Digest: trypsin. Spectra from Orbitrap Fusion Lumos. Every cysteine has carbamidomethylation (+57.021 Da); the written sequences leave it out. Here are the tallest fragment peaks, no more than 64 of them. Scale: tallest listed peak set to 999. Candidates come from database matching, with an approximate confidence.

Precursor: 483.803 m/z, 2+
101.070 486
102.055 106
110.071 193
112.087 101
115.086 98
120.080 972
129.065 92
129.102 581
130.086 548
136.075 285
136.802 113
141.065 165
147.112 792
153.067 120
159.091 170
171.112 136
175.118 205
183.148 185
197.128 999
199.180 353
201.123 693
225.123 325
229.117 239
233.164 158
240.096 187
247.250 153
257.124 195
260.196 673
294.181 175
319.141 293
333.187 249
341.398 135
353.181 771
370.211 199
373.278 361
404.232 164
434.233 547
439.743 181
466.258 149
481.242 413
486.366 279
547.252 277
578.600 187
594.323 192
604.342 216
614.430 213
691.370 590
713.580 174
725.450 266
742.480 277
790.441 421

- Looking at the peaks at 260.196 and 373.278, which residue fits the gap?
  The gap is 113.082, which matches leucine or isoleucine (L/I), residue mass 113.084.

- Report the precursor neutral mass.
  The calculation (m/z − 1.00728) × 2 returns 965.591 Da.

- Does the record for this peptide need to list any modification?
  Yes, this peptide has cyclisation to pyroglutamate on the N-terminus.

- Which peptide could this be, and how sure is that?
  (pyro)-QLQIQLIK (0.98)

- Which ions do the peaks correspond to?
  101.070 Q immonium; 129.102 y1-18; 130.086 y1-17; 147.112 y1; 197.128 a2; 225.123 b2; 260.196 y2; 353.181 b3; 373.278 y3; 594.323 b5; 725.450 y6-17; 742.480 y6

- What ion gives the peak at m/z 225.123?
  Assignment for m/z 225.123: b2, i.e. the first 2 residues (QL), charge 1+.